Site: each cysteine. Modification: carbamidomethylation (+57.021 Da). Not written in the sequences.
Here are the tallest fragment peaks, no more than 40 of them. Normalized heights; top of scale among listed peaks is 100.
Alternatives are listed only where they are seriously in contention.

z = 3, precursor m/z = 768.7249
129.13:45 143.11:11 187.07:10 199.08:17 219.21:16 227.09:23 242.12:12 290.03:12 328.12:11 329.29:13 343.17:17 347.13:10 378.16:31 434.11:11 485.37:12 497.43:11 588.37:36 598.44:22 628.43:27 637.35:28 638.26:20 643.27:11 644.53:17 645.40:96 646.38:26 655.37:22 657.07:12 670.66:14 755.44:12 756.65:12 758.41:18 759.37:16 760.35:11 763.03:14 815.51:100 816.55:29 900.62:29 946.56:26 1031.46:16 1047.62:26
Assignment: IKSVGISGCEPETMGLGPIGSSK
Estimated confidence: 99%
Backbone bonds with an ion: 13 of 22
Residues the ladder does not order: I1-K2, V4-G5, G8-E10, P11-E12, P18-I19, G20-K23
What each peak is:
- 129.13: y1-H2O
- 242.12: b2
- 329.29: b3
- 343.17: b7++
- 378.16: y4
- 485.37: b5
- 588.37: y6
- 598.44: b6
- 628.43: y13-H2O++ or y7-NH3
- 637.35: y13++
- 645.40: y7
- 646.38: y7 iso1
- 758.41: y8
- 763.03: precursor-H2O+++
- 815.51: y9
- 816.55: y9 iso1
- 946.56: y10
- 1031.46: b10
- 1047.62: y11

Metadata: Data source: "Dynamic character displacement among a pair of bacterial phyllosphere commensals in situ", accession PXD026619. Organisms in this study: Rhizobium sp. Leaf68 and Sphingomonas sp. Leaf257. Digestion of the proteins employed trypsin. Mass spectrometer Orbitrap Fusion, fragmentation HCD. Low-resolution MS/MS; allow 0.5 m/z on fragment masses.